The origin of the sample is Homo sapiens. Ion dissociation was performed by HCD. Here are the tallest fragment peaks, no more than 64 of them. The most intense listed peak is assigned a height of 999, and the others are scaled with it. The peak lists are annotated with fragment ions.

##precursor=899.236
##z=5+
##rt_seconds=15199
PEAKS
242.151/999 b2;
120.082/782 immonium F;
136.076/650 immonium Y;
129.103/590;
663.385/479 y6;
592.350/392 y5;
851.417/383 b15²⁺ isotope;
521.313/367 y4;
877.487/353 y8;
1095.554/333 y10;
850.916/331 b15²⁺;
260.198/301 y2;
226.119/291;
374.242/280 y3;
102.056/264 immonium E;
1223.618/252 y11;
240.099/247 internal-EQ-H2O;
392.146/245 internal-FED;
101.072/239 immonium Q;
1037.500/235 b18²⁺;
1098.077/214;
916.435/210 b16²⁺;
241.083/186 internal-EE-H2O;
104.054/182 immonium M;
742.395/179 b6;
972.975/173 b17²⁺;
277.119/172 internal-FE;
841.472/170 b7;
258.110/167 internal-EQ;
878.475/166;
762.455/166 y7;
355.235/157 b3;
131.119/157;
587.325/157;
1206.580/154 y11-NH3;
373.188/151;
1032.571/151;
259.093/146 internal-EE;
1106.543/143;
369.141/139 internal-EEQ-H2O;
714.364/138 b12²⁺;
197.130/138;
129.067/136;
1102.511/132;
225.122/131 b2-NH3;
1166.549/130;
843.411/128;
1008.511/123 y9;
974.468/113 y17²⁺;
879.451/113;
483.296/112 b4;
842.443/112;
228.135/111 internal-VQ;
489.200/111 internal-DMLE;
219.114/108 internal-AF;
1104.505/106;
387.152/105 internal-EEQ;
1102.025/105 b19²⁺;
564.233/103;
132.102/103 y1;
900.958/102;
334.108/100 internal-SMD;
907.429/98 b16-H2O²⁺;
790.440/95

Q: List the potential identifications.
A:
* LQIQC(cam)VVEDDKVGTDMLEEQITAFEDYVQSMDVAAFNKI 99%

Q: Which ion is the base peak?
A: m/z 242.151 corresponds to b2, i.e. the first 2 residues (LQ), charge 1+.

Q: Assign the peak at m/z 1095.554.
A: Identity of m/z 1095.554: y10 - the last 10 residues (SMDVAAFNKI), charge 1+.

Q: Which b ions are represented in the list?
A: b2, b3, b4, b6, b7, b12, b15, b16, b17, b18 and b19.

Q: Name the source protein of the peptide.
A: Elongation factor 1-beta (EEF1B2, P24534), residues 187 to 225.